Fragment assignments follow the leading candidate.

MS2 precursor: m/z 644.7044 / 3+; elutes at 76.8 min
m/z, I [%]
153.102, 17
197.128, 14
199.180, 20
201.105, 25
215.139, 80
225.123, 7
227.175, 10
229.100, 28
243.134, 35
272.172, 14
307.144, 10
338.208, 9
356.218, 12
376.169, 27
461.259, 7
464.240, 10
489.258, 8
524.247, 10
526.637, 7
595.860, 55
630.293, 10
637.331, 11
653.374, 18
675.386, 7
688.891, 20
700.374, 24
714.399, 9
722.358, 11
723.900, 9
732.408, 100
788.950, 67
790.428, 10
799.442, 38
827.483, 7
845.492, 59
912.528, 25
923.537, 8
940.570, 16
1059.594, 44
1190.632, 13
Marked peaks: 272.17 y2 +PR | 714.40 y7 | 827.48 y8 +I | 940.57 y9 +I | 595.86 y11++ +HI | 653.37 y12++ +D | 688.89 y13++ +A | 732.41 y14++ +S | 788.95 y15++ +L | 845.49 y16++ +L | 243.13 b2 +EI | 356.22 b3 +L | 923.54 y9-NH3 | 723.90 y14-NH3++ | 225.12 b2-H2O | 338.21 b3-H2O | 215.14 a2 | 199.18 int. IL-CO | 227.18 int. IL
Best candidate: EILLSADHIIIATGGRPR
Assignment confidence: confident, 99%
Chemical formula: C85H146N26O25
Calculated monoisotopic mass: 1931.0952 Da
Error: -2.0 ppm
Intensity explained: 61%
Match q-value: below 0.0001
Taxon: Homo sapiens
Measured neutral mass: 1931.091 Da
Probable co-eluting peptide: PMFIVNTNVPR/2 at m/z 644.35, with 229.10 b2 | 376.17 b3 | 700.37 y6 | 799.44 y7 | 912.53 y8 | 1059.59 y9 | 1190.63 y10

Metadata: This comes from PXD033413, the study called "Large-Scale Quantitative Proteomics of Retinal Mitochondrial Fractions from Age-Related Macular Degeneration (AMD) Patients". The sample under study is from Homo sapiens. Conditions of this sample: material: retinal pigment epithelium, organelle-enriched fraction; clinical group: early AMD (Minnesota Grading System stage 2). For digestion, trypsin was used. Instrument: Orbitrap Fusion Lumos.